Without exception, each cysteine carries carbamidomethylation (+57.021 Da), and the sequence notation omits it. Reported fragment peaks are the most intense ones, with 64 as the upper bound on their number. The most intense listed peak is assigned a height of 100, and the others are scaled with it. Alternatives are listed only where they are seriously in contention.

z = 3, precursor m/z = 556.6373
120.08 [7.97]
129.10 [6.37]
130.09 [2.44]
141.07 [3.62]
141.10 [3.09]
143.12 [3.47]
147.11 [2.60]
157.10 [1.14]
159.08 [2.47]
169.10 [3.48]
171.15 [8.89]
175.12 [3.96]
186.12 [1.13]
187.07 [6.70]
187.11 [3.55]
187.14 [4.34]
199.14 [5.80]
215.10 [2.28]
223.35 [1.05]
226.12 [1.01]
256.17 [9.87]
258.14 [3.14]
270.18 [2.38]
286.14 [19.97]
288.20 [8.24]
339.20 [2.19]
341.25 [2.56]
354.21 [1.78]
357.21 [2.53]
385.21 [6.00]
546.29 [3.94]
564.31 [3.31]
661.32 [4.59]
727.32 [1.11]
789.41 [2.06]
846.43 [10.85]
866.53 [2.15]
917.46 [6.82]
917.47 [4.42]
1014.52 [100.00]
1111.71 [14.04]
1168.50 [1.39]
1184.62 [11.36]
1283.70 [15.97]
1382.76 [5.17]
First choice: ADVVVGLPAGKDEELR
Match probability: 0.99
PTMs: none
Calculated mass: 1666.8890 Da
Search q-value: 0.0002
Observed mass: 1666.890 Da
Assignments:
129.10: internal VG-CO
141.10: internal PA-CO
157.10: internal VG
159.08: a2
169.10: internal PA
171.15: internal VV-CO
175.12: y1
186.12: internal GK
187.07: b2
187.11: internal DV-CO
199.14: internal VV
215.10: internal DV
226.12: internal PAG
256.17: internal VVG
258.14: a3
270.18: internal VGL
286.14: b3
288.20: y2
339.20: internal GLPA
354.21: internal PAGK
357.21: a4
385.21: b4
546.29: y4
564.31: y10 2+
661.32: y5
789.41: y6
846.43: y7
917.47: y8
1014.52: y9
1184.62: y11
1283.70: y12
1382.76: y13

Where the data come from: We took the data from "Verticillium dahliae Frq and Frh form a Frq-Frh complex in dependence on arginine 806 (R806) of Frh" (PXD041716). The sample was prepared from Verticillium dahliae JR2. Sample details: strain: JR2; material: mycelium; medium: simulated xylem medium; time: 2 days; extract: GFP pull-down eluate. Proteins were cut into peptides with trypsin. Spectrometer: Q Exactive HF. Charge deconvolution was applied to those fragments whose charge was readable.